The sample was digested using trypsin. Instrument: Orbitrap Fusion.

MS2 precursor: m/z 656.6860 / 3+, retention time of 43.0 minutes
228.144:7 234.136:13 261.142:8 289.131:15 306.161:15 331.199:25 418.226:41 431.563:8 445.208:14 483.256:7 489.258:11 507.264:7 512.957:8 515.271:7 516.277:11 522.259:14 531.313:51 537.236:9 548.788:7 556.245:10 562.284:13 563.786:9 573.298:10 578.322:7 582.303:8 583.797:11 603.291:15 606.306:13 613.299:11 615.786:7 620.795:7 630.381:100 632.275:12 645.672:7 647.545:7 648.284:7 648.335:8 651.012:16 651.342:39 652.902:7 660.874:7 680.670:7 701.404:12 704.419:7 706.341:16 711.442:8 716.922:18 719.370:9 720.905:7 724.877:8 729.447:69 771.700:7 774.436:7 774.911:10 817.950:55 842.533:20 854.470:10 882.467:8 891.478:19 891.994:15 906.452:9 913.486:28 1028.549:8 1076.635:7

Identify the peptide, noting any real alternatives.
WFSDLKDFSLVVISPSK
Est. probability: 99%

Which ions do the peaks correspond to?
306.161	a2+
331.199	y3+
418.226	y4+
531.313	y5+
630.381	y6+
651.012	p-NH3+++
711.442	y7-H2O+
716.922	y13++
719.370	b12++
729.447	y7+
774.436	y14++
817.950	y15++
842.533	y8+
882.467	y16-H2O++
891.478	y16++
1076.635	y10+

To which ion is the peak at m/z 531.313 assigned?
The peak at m/z 531.313 belongs to y5+, i.e. the last 5 residues (ISPSK), charge 1+.

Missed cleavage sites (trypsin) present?
1, after K6.

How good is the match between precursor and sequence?
The calculated m/z comes out at 656.6874, for an error of -2.2 ppm.

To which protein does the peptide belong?
Nickel uptake substrate-specific transmembrane region (BB050_00357, A0AAC9GGQ5, Flavobacterium anhuiense), residues 61 to 77 (shared; other genes: 2).